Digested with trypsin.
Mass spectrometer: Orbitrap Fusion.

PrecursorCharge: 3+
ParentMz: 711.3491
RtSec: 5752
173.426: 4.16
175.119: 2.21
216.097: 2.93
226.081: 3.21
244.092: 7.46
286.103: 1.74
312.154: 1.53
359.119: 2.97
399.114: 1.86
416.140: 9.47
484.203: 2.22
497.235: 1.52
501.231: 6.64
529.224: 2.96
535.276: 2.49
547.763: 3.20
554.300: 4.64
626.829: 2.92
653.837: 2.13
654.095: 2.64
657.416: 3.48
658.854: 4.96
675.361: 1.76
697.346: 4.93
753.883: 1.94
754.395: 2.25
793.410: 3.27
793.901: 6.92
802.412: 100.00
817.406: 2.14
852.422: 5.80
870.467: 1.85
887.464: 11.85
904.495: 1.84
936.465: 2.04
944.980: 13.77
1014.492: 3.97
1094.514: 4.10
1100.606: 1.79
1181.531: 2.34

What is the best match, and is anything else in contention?
NEDGIPLGNDFTSDVQVRR
Confidence: 0.99

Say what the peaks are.
175.119 -> y1 | 216.097 -> a2 | 226.081 -> b2-H2O | 244.092 -> b2 | 359.119 -> b3 | 399.114 -> b4-NH3 | 416.140 -> b4 | 497.235 -> internal-PLGND | 501.231 -> a5 | 529.224 -> b5 | 554.300 -> y9++ | 657.416 -> y5 | 697.346 -> y12++ | 753.883 -> y13++ | 793.410 -> y14-H2O++ | 793.901 -> y14-NH3++ | 802.412 -> y14++ | 887.464 -> y16++ | 936.465 -> y17-NH3++ | 944.980 -> y17++

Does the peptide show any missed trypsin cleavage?
1 (after R18).

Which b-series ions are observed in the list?
b2, b3, b4 and b5.

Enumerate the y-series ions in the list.
y1, y5, y9, y12, y13, y14, y16 and y17.